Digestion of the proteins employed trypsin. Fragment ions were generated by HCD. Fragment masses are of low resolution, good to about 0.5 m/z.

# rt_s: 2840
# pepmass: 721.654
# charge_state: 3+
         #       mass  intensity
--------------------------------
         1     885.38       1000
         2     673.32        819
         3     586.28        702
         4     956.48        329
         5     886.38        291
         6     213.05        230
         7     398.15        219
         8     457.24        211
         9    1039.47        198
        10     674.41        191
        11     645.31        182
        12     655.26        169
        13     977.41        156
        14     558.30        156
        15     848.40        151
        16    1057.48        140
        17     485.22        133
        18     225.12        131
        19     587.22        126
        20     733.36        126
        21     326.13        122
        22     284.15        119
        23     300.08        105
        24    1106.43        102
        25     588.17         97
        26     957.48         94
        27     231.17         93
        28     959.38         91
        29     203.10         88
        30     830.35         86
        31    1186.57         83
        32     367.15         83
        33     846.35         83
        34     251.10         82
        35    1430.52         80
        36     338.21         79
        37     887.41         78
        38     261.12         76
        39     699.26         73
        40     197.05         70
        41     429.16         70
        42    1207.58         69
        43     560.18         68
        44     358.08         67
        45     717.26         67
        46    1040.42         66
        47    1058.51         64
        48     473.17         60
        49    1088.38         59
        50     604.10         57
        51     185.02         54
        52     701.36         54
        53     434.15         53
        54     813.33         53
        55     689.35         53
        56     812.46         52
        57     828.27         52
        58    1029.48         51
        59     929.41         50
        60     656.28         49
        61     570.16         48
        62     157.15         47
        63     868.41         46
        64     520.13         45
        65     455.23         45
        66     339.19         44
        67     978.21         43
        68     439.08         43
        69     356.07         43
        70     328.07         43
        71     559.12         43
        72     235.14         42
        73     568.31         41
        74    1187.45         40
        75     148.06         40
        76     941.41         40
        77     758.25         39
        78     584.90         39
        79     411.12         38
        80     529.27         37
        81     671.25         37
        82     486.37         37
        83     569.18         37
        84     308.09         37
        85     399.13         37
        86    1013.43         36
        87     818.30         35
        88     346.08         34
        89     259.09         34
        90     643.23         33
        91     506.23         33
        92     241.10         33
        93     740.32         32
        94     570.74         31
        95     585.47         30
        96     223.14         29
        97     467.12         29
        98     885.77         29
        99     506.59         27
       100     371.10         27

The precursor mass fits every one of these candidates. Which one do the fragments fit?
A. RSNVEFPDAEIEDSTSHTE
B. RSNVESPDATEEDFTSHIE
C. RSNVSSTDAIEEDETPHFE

Choice B (RSNVESPDATEEDFTSHIE). Totals of matched b and y ions: 11 for A, 21 for B and 7 for C.

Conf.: high, 99%
Ion assignments: 885.38 b8, 673.32 b6, 586.28 y5 or b5, 956.48 b9, 398.15 y3, 457.24 b4, 1039.47 b10-H2O, 674.41 b6 13C, 645.31 a6, 655.26 b6-H2O, 977.41 y8, 558.30 a5, 848.40 y7, 1057.48 b10, 485.22 y4, 733.36 y6, 1106.43 y9, 957.48 b9 13C, 959.38 y8-H2O, 830.35 y7-H2O, 1186.57 b11, 367.15 y6^2, 1430.52 b13, 261.12 y2, 1207.58 y10, 358.08 b3, 1058.51 b10 13C, 868.41 b8-NH3, 978.21 y8 13C, 1187.45 b11 13C, 148.06 y1, 529.27 b10^2, 486.37 y4 13C, 399.13 y3 13C